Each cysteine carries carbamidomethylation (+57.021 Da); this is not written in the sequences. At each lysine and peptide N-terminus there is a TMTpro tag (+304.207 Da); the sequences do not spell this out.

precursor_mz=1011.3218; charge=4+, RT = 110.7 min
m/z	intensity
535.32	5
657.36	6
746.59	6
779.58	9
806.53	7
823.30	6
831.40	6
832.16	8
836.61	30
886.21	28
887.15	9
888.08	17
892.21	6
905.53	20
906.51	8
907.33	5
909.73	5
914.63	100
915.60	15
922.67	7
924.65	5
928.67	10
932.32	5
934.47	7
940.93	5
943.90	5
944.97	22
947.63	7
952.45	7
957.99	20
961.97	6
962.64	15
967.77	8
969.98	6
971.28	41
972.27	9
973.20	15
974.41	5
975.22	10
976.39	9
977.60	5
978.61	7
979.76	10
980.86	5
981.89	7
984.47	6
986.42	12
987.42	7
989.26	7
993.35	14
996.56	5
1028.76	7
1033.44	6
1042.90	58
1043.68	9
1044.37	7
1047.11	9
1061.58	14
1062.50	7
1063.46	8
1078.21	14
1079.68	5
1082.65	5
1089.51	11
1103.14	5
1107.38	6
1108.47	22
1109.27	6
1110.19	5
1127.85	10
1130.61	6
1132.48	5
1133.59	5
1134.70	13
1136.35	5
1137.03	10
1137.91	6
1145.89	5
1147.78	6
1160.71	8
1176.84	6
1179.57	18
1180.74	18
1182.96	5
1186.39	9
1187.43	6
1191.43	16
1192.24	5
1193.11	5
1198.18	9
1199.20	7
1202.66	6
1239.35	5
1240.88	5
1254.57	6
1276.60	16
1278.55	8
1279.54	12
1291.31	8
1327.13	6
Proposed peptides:
1. MVVTAVGVNSQTGIILTLLGVNEDDEGEKK - 0.99
Modified residues: only the fixed ones
Molecular formula: C158[13C]21H304N38[15N]6O57S
Theoretical neutral mass: 4041.2489 Da
Intensity explained: 47%
Cleavages seen: 13 of 29
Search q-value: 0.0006
Precursor neutral mass: 4041.258 Da
Assigned peaks: y8²⁺ (779.58), y9²⁺ (836.61), y10²⁺ (886.21), y11²⁺ (914.63), y12²⁺ (971.28), y14²⁺ (1078.21), y15²⁺ (1134.70), y16²⁺ (1191.43), y18²⁺ (1276.60), b5 (806.53), b6 (905.53), b7 (962.64), b8 (1061.58), b15²⁺ (888.08), b16²⁺ (944.97), b19²⁺ (1108.47), b21²⁺ (1186.39), y5-H2O (1180.74), b18-H2O²⁺ (1042.90), b20-H2O²⁺ (1127.85), b20²⁺ or y27³⁺ (1137.03), b6 13C (906.51), b8 13C (1062.50)

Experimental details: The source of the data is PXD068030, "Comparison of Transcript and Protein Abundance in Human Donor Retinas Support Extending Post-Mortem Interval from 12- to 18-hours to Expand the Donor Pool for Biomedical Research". The sample originates from Homo sapiens. Experimental condition: material: retina (macular punch inferior to fovea); mixed in multiplex: post-mortem interval 12 h and 18 h, 7 donors; fraction: high pH fraction 50% acetonitrile. Enzyme used for proteolysis: trypsin. MS/MS on Orbitrap Eclipse, fragmentation by CID. Fragment tolerance: 0.5 m/z.